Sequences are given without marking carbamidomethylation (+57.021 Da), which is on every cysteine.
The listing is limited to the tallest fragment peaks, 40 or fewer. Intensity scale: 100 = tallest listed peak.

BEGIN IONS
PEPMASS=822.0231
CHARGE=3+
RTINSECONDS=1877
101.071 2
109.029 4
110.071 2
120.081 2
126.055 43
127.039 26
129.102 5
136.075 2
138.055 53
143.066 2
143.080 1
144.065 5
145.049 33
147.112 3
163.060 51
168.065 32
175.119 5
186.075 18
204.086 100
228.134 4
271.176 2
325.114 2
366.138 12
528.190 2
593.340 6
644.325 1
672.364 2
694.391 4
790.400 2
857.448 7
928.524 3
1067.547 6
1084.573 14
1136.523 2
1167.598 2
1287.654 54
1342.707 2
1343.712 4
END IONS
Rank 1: LN[+1378.4757]YTGTFIR selected as M+1
Match probability: 90%
Formula: C102H163N15O54
Calculated monoisotopic mass: 2462.0470 Da
Matched intensity: 62%
Bonds covered: 4 of 8
Observed mass: 2463.047 Da (M+1 peak)
Order not shown by the fragments: L1-N2, G5-I8
Interpreted peaks:
y1 175.119
y5 593.340
y6 694.391
y7 857.448
b2 228.134
y2-NH3 271.176
oxonium HexNAc fragment 138.055
oxonium HexNAc fragment 144.065
oxonium HexNAc-2H2O 168.065
oxonium HexNAc-H2O 186.075
oxonium HexNAc 204.086
oxonium HexHexNAc 366.138
oxonium Hex2HexNAc 528.190
Y0 1084.573
Y1 1287.654
imm(F) 120.081
imm(Y) 136.075

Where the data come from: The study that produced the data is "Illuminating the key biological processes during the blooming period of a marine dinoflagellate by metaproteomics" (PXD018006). Sample organism: Prorocentrum donghaiense. Experimental condition: material: cells (field phytoplankton); setting: coastal sea, dinoflagellate bloom area; extract: tryptic peptides, high-pH reversed-phase fraction. Protease: trypsin. Acquisition: HCD on Q Exactive HF.